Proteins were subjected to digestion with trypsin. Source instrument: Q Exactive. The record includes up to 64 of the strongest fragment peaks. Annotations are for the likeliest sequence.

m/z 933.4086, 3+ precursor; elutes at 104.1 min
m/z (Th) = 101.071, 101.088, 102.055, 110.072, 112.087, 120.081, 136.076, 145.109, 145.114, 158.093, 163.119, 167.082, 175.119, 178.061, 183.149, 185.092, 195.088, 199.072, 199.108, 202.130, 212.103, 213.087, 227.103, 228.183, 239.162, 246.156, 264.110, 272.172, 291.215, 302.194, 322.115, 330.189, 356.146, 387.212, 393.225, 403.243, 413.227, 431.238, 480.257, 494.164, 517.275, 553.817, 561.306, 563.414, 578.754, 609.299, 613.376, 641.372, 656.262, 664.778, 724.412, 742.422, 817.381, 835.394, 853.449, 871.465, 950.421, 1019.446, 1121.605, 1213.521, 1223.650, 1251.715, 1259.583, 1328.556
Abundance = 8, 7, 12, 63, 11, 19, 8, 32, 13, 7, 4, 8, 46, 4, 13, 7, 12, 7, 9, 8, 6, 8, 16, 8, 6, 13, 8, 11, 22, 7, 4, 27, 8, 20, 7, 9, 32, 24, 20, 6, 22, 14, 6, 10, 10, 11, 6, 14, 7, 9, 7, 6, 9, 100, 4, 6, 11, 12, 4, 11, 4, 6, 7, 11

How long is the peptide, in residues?
A total of 24 residues.

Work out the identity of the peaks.
y1 at 175.12, y2 at 246.16, y3 at 393.23, y4 at 480.26, y5 at 609.30, y7 at 835.39, y8 at 950.42, b1 at 202.13, b2 at 330.19, b3 at 431.24, b5 at 641.37, b6 at 742.42, b7 at 871.47, b11 at 1259.58, y1-17 at 158.09, y7-18 at 817.38, y9-98 at 1019.45, y10-98^2+ at 578.75, y11-98 at 1213.52, y12-98 at 1328.56, y12-98^2+ at 664.78, b3-18 at 413.23, b6-18 at 724.41, b7-18 at 853.45, a2 at 302.19, a3 at 403.24, a5 at 613.38, int(DP-28) at 185.09, int(GH) at 195.09, int(TP) at 199.11, int(DP) at 213.09, int(PE) at 227.10, int(PEE) at 356.15, Imm-Q at 101.07, Imm-E at 102.06, Imm-H at 110.07, Imm-R-17 at 112.09, Imm-F at 120.08, whole tag at 145.11

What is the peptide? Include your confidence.
(+144.10)-GQTPLTEGSEDLDGHS(+79.97)DPEESFAR [very likely, 90%]